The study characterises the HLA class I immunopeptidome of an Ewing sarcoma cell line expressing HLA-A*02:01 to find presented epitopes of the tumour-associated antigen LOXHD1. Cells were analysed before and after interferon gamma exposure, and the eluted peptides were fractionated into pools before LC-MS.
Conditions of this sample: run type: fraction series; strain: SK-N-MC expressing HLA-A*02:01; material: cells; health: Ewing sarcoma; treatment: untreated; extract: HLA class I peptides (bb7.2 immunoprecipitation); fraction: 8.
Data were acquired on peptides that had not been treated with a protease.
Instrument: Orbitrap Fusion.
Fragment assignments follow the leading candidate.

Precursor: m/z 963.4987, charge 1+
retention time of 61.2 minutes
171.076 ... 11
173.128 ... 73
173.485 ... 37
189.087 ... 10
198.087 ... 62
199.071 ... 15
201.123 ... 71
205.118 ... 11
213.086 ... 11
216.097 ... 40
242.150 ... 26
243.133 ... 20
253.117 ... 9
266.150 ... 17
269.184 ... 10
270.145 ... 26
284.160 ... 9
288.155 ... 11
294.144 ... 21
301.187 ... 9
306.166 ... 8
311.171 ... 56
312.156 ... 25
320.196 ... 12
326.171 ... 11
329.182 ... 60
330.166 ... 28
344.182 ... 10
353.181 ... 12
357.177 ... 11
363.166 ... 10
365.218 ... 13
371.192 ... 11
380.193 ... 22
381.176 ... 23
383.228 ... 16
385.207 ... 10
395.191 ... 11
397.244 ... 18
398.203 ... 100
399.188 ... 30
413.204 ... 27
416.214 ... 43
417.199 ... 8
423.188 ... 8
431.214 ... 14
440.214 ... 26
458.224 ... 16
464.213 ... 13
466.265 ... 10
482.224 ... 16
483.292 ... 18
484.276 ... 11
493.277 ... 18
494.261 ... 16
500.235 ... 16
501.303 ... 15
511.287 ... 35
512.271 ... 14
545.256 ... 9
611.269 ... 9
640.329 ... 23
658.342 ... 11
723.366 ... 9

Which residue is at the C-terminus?
V, that is, valine.

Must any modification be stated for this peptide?
None to report.

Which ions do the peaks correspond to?
  205.12 y2 +SV
  306.17 y3 +T
  201.12 b2 +SL
  329.18 b3 +Q
  416.21 b4 +S
  658.34 b6 +LE
  288.16 y3-H2O
  417.20 y4-H2O
  398.20 b4-H2O
  399.19 b4-NH3
  511.29 b5-H2O
  512.27 b5-NH3
  640.33 b6-H2O
  173.13 a2
  301.19 a3
  312.16 int. SLE-H2O
  326.17 int. LET-H2O
  330.17 int. SLE
  344.18 int. LET
  431.21 int. SLET
  458.22 int. QSLE

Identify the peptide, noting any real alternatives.
SLQSLETSV, probability 0.95

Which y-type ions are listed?
y2 and y3.

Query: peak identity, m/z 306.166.
Ion y3 is the peak at m/z 306.166: the last 3 residues (TSV), charge 1+.